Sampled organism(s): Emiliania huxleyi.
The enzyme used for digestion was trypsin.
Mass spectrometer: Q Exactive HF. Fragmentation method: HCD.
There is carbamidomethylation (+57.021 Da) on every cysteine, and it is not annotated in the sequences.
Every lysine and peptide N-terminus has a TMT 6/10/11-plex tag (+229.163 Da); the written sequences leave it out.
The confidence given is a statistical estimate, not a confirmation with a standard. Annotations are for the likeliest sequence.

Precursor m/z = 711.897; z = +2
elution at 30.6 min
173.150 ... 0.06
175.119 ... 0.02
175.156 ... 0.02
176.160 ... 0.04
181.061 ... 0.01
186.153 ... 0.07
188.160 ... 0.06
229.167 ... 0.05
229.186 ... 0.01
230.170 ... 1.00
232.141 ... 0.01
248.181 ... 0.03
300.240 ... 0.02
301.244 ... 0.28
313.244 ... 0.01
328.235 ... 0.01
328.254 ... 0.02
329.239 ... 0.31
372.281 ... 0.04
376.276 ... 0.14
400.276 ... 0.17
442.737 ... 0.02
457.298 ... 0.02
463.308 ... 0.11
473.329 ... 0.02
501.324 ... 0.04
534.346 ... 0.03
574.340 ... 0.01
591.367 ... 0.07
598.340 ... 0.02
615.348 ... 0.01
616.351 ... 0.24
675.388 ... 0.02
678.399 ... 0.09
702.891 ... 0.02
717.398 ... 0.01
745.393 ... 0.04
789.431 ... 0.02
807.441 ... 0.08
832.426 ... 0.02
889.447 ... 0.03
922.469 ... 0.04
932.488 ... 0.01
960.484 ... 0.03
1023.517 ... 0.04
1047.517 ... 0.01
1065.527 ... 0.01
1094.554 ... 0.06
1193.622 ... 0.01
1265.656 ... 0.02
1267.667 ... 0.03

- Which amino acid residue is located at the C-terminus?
  K (lysine).

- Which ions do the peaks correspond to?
  376.276  y1
463.308  y2
534.346  y3
591.367  y4
678.399  y5
807.441  y6
922.469  y7
1023.517  y8
1094.554  y9
329.239  b1
400.276  b2
501.324  b3
616.351  b4
745.393  b5
832.426  b6
889.447  b7
960.484  b8
1047.517  b9
574.340  y4-17
789.431  y6-18
598.340  b4-18
301.244  a1
372.281  a2
473.329  a3
717.398  a5
932.488  a8
702.891  p-18^2
230.170  cleaved tag

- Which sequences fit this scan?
  VATDESGASK
Certainty: 99%

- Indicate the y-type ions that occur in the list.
  y1, y2, y3, y4, y5, y6, y7, y8 and y9.

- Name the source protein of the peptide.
  Polyadenylate-binding protein (PABP1, R1DHZ4), residues 127 to 136; it is shared, with other genes numbering 1.

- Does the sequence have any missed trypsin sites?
  No missed cleavages.

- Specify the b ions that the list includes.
  b1, b2, b3, b4, b5, b6, b7, b8 and b9.